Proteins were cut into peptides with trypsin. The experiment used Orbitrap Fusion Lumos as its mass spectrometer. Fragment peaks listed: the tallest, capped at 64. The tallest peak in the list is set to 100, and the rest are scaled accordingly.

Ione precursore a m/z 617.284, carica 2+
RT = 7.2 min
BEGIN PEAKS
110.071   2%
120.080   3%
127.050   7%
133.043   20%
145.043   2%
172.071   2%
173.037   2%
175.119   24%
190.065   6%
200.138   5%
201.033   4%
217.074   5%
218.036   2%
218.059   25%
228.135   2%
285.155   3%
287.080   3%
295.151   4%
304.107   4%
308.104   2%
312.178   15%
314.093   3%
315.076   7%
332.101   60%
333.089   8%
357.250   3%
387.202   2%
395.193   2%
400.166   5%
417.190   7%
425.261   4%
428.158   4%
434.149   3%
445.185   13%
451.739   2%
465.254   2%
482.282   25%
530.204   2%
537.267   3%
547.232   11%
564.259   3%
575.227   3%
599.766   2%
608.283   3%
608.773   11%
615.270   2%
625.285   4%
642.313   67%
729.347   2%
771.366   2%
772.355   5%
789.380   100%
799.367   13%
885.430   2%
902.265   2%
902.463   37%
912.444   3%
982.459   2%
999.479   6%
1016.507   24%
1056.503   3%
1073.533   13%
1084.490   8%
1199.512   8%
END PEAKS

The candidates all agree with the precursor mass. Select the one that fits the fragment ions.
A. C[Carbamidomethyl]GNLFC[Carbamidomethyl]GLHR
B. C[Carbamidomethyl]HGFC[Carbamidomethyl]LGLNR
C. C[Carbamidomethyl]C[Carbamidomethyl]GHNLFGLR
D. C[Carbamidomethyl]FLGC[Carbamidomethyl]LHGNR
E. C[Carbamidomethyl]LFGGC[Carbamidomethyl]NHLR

A: C[Carbamidomethyl]GNLFC[Carbamidomethyl]GLHR. Ion types: b and y; matched: 15 for A, 3 for B, 3 for C, 4 for D and 4 for E.

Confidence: near certain
Fragment assignments:
- y6, 789.380
- y5, 642.313
- b3, 332.101
- y7, 902.463
- y4, 482.282
- b2, 218.059
- y8, 1016.507
- y1, 175.119
- a1, 133.043
- y2, 312.178
- b4, 445.185
- y9, 1073.533
- precursor-17^2, 608.773
- a4, 417.190
- b3-17, 315.076
- y8-17, 999.479
- a2, 190.065
- y6-17, 772.355
- int NL-28, 200.138
- a3, 304.107
- y5-17, 625.285
- y2-17, 295.151
- b4-17, 428.158
- y3, 425.261
- imm. F, 120.080
- y9^2, 537.267
- precursor-18^2, 608.283
- y9-17, 1056.503
- int GNL, 285.155
- b3-18, 314.093
- b5-17, 575.227
- y4-17, 465.254
- int GN, 172.071
- imm. H, 110.071
- int FC[Carbamidomethyl], 308.104
- y7-17, 885.430
- y6^2, 395.193
- y7^2, 451.739
- int NL, 228.135